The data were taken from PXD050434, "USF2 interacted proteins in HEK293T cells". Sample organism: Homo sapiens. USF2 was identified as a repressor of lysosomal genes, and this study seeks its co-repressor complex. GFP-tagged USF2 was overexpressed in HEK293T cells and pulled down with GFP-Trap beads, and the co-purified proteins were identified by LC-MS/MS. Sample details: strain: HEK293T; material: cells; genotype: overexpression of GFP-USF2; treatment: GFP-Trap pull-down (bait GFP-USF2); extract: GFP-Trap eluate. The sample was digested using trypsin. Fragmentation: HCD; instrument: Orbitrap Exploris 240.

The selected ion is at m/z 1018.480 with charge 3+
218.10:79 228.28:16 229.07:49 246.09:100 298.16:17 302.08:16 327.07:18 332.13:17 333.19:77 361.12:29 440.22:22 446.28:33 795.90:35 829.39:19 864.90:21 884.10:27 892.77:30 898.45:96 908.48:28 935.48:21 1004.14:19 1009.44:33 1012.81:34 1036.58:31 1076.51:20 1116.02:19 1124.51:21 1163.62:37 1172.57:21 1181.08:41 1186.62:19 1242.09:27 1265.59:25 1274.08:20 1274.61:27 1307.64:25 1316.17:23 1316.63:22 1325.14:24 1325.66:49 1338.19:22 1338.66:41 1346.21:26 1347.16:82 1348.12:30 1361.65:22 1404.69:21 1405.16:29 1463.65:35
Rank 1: NMDPLNDNIATLLHQSSDKFVSELWK, carrying a calcium ion in place of two protons (+37.947 Da) at an undetermined site, weak
Observed mass: 3052.418 Da
Annotated peaks: [(333.19, "y2"), (446.28, "y3"), (908.48, "y7"), (1036.58, "y8"), (1325.66, "y11"), (795.90, "y13^2"), (1242.09, "y21^2"), (1347.16, "y23^2"), (898.45, "y23^3"), (1404.69, "y24^2"), (246.09, "b2"), (361.12, "b3"), (1463.65, "b13"), (864.90, "b15^2"), (1009.44, "b18^2"), (1307.64, "y11-H2O"), (1338.19, "y23-H2O^2"), (1338.66, "y23-NH3^2"), (229.07, "b2-NH3"), (218.10, "a2"), (1012.81, "prec-NH3^3")]